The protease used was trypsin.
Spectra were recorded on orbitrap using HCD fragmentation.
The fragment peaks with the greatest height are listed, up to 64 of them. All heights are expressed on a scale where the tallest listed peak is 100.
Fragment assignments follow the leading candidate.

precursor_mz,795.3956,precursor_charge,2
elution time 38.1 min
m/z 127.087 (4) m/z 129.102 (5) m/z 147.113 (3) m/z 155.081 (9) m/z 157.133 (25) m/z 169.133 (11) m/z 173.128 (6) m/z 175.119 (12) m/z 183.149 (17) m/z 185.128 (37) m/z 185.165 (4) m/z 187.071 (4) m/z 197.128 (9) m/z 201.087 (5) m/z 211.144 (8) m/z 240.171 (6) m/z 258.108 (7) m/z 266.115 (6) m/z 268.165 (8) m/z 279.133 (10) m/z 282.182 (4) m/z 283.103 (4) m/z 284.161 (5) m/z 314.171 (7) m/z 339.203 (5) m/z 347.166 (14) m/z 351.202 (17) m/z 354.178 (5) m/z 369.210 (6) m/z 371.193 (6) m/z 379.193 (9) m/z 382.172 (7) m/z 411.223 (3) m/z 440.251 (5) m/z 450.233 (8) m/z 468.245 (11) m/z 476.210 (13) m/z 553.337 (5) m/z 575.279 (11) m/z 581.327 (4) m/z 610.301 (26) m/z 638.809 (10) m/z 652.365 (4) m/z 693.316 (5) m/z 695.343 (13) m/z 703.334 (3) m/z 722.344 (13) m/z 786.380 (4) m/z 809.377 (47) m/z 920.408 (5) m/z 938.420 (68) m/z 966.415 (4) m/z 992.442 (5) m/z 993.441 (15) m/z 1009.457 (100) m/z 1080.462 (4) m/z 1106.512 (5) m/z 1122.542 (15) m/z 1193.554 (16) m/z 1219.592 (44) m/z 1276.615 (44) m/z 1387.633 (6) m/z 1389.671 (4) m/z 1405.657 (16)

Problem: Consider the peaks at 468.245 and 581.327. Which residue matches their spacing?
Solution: A gap of 113.082 fits leucine or isoleucine (L/I), residue mass 113.084.

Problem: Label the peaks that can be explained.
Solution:
175.119 → y1
347.166 → y3
476.210 → y4
575.279 → y5
722.344 → y6
809.377 → y7
938.420 → y8
1009.457 → y9
1122.542 → y10
1219.592 → y11
610.301 → y11^2+
1276.615 → y12
638.809 → y12^2+
1405.657 → y13
703.334 → y13^2+
185.128 → b2
314.171 → b3
371.193 → b4
468.245 → b5
581.327 → b6
652.365 → b7
920.408 → y8-H2O
450.233 → b5-H2O
157.133 → a2
440.251 → a5
553.337 → a6
786.380 → parent-H2O^2+
127.087 → int(GP-CO)
155.081 → int(GP)
183.149 → int(PI-CO)
187.071 → int(EG)
201.087 → int(AE)
211.144 → int(PI)
258.108 → int(AEG)
268.165 → int(GPI)
282.182 → int(PIA)
339.203 → int(GPIA)
411.223 → int(PIAE)

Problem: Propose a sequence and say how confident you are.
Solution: LAEGPIAESFVEGDR - 0.99

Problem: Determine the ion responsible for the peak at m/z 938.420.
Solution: m/z 938.420 is due to y8, that is, the last 8 residues (ESFVEGDR), charge 1+.

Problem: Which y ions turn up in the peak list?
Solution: y1, y3, y4, y5, y6, y7, y8, y9, y10, y11, y12 and y13.

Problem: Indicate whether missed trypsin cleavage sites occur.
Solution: Zero missed sites.